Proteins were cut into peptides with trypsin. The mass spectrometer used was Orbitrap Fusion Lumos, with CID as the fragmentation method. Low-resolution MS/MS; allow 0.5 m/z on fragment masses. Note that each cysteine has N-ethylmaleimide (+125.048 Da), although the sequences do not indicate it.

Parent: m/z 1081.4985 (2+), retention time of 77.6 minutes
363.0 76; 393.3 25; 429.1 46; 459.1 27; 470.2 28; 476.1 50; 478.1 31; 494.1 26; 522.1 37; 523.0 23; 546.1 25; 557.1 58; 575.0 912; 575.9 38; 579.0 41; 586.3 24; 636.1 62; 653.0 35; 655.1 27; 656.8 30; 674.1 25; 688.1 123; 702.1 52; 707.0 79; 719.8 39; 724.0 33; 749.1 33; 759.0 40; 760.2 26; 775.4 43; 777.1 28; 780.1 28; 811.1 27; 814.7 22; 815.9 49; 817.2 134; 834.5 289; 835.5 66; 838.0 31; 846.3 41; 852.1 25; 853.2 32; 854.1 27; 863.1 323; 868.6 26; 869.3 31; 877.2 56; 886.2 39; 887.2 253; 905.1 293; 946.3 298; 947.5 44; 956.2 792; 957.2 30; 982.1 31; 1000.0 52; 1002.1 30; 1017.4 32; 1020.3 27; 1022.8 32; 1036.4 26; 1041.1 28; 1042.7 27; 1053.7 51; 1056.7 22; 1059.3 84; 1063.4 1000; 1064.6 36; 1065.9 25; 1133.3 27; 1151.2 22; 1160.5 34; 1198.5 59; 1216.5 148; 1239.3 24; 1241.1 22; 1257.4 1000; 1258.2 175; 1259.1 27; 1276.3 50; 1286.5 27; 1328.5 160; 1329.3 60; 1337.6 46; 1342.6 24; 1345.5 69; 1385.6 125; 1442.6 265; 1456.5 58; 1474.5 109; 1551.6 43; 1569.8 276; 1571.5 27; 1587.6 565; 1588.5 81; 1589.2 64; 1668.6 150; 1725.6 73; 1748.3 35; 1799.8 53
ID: YSWGPEGGAPTIEEIPDSEK
P(correct): 99%
Modified residues: none; Chemical formula: C96H140N22O35; Theoretical neutral mass: 2160.9851 Da; Precursor mass error: -1.2 ppm; Backbone bonds with an ion: 16 of 19; Neutral mass: 2160.982 Da
Assignments: 1257.4 = y(11), 575.0 = y(5), 956.2 = y(18)²⁺, 1587.6 = b(15), 863.1 = y(17)²⁺, 946.3 = y(8), 905.1 = b(9), 1442.6 = y(14), 887.2 = b(9)-H2O, 1258.2 = y(11) isotope, 1328.5 = y(12), 1668.6 = y(16), 1216.5 = b(12), 817.2 = y(7), 1385.6 = y(13), 688.1 = y(6), 1474.5 = b(14), 1059.3 = y(9), 1588.5 = b(15) isotope, 363.0 = y(3), 1725.6 = y(17), 1345.5 = b(13), 1198.5 = b(12)-H2O, 557.1 = y(5)-H2O, 1456.5 = b(14)-H2O, 877.2 = a(9), 1799.8 = b(17), 702.1 = b(6)-H2O, 476.1 = b(4)-H2O, 575.9 = y(5) isotope, 1160.5 = y(10), 749.1 = a(7), 478.1 = y(4), 1571.5 = y(15), 494.1 = b(4)